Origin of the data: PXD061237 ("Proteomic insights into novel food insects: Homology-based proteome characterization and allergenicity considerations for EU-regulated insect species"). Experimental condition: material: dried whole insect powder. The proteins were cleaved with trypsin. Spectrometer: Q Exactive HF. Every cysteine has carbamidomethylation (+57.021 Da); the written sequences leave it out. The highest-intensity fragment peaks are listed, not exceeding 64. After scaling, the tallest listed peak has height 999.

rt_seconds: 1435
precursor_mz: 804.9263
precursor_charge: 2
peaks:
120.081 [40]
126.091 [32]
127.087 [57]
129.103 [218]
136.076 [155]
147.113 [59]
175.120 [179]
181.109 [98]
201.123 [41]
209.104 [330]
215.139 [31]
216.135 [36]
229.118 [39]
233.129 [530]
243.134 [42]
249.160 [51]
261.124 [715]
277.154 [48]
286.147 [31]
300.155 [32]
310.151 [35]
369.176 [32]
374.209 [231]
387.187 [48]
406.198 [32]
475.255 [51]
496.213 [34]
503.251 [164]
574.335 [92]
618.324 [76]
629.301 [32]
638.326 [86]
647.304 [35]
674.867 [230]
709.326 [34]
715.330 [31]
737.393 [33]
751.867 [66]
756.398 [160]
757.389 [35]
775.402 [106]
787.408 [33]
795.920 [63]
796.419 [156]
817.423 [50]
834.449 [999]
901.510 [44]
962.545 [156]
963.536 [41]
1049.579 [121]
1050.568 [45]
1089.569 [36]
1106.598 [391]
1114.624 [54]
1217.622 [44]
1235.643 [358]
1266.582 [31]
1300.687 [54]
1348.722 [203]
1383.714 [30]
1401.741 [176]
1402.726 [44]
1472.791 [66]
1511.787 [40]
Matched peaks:
175.120,y(1)+
638.326,y(5)+
737.393,y(6)+
834.449,y(7)+
962.545,y(8)+
1049.579,y(9)+
1106.598,y(10)+
1235.643,y(11)+
618.324,y(11)++
1348.722,y(12)+
674.867,y(12)++
1511.787,y(13)+
756.398,y(13)++
261.124,b(2)+
374.209,b(3)+
503.251,b(4)+
647.304,b(6)+
775.402,b(7)+
817.423,y(7)-NH3+
1089.569,y(10)-NH3+
1217.622,y(11)-H2O+
629.301,b(6)-H2O+
757.389,b(7)-H2O+
233.129,a(2)+
475.255,a(4)+
795.920,p-H2O++
796.419,p-NH3++
215.139,int(LE-CO)
216.135,int(SK)
243.134,int(LE)
249.160,int(YL-CO)
277.154,int(YL)
300.155,int(LEG)
387.187,int(LEGS)
406.198,int(YLE)
120.081,imm. F
136.076,imm. Y
Call: PYLEGSKPVSTFQR (99%)
Modified residues: none; Precursor mass error: +4.5 ppm; Intensity explained: 76%; Observed mass: 1607.838 Da; Order taken from the database: S10-Q13